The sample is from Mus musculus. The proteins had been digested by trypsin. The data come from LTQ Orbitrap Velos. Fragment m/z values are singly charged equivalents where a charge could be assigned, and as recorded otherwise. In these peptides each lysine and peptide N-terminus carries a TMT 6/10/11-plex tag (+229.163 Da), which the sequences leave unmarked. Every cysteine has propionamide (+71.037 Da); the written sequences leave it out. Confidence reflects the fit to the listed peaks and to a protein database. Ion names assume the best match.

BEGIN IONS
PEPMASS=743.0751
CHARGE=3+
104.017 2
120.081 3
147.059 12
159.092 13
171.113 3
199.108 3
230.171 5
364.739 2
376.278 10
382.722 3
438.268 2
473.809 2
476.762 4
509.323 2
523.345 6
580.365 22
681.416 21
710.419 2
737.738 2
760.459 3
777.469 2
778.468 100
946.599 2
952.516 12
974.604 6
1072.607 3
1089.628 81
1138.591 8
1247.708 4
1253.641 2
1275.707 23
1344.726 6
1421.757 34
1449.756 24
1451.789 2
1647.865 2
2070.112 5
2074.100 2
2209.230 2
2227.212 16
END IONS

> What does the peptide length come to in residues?
14 residues long.

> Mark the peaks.
120.081 (F immonium); 159.092 (W immonium); 171.113 (internal PT-CO); 199.108 (internal PT); 230.171 (cleaved tag); 364.739 (b(4)²⁺); 376.278 (y(1)); 438.268 (b(5)²⁺); 476.762 (y(6)²⁺); 523.345 (y(2)); 580.365 (y(3)); 681.416 (y(4)); 760.459 (y(5)-H2O); 778.468 (y(5)); 952.516 (y(6)); 974.604 (b(6)); 1072.607 (b(7)-NH3); 1089.628 (b(7)); 1138.591 (y(7)); 1247.708 (a(8)); 1275.707 (b(8)); 1421.757 (a(9)); 1449.756 (b(9)); 1647.865 (b(11)); 2227.212 (precursor)

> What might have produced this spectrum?
RTIQFVDWCPTGFK [0.99]

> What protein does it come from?
Tubulin alpha-1A chain (Tuba1a, P68369), residues 339 to 352 (other genes whose proteins hold it: 4).

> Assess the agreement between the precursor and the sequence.
Calc. m/z 743.0748, error +0.4 ppm.

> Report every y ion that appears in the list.
y1, y2, y3, y4, y5, y6 and y7.

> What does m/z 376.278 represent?
The ion at m/z 376.278 is y(1), corresponding to the last residue (K), charge 1+.